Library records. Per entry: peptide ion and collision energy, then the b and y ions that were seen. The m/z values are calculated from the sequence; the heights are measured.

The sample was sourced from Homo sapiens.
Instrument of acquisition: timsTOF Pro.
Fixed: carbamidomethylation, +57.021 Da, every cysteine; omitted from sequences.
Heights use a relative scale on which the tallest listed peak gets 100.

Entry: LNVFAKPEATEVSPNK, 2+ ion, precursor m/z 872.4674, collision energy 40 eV
358.2085 100 y3
445.2405 72 y4
545.3082 64 b5
673.4032 82 b6
974.4789 85 y9
1071.5317 22 y10
1071.5834 95 b10
1199.6266 100 y11
1200.6259 67 b11
1270.6637 29 y12
1417.7322 49 y13

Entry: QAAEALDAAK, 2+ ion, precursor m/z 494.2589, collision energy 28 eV
218.1499 24 y2
271.1401 16 b3
289.1870 21 y3
404.2140 25 y4
517.2980 53 y5
588.3351 100 y6
699.3308 14 b7
717.3777 46 y7
788.4149 14 y8
841.4050 15 b9
859.4520 20 y9

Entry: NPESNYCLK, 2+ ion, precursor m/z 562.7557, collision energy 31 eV
212.1030 22 b2
260.1969 15 y2
341.1456 12 b3
420.2275 30 y3
428.1776 8 b4
542.2205 15 b5
583.2908 56 y4
697.3338 36 y5
705.2839 5 b6
784.3658 100 y6
865.3145 5 b7
913.4084 32 y7
978.3986 6 b8
1010.4612 12 y8

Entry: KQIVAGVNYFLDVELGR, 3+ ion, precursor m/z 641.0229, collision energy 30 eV
345.2245 47 y3
469.3133 55 b4
474.2671 61 y4
474.7611 34 y8^2
487.2769 86 b9^2
540.3504 37 b5
560.8111 42 b10^2
573.3355 24 y5
597.3719 37 b6
688.3624 100 y6
691.3591 28 y12^2
696.4403 29 b7
801.4465 100 y7
810.4832 69 b8
948.5149 79 y8
973.5466 16 b9
1111.5782 10 y9
1120.6150 30 b10
1225.6212 4 y10
1348.7260 18 b12

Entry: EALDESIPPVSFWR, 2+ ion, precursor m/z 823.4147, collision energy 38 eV
361.1983 49 y2
429.1980 32 b4
595.2987 41 y4
645.2726 27 b6
694.3671 46 y5
758.3567 51 b7
855.4094 24 b8
888.4727 100 y7
1001.5567 13 y8
1088.5887 18 y9

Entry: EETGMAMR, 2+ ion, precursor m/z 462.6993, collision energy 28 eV
306.1594 29 y2
360.1401 21 b3
377.1966 20 y3
508.2370 27 y4
565.2585 62 y5
666.3062 100 y6
795.3488 12 y7

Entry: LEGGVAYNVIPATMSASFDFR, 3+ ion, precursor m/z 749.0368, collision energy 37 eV
300.1554 73 b3
437.2143 33 y3
456.2453 83 b5
584.2827 100 y4
615.2846 70 y11^2
671.3148 67 y5
690.3457 52 b7
742.3519 54 y6
804.3887 43 b8
829.3839 60 y7
903.4570 53 b9
960.4244 49 y8
1061.4720 50 y9
1229.5619 49 y11
1285.6787 19 b13

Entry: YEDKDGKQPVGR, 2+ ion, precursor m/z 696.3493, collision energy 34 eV
428.2616 58 y4
556.3202 70 y5
651.2620 42 b5
741.4366 64 y7
836.3785 62 b7
856.4636 100 y8
1099.5854 30 y10

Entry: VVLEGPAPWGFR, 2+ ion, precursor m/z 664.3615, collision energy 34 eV
199.1441 15 b2
312.2282 42 b3
379.2088 15 y3
441.2708 15 b4
498.2922 26 b5
565.2881 47 y4
662.3409 100 y5
666.3821 16 b7
733.3780 25 y6
830.4308 75 y7
887.4523 87 y8
1016.4948 70 y9
1129.5789 50 y10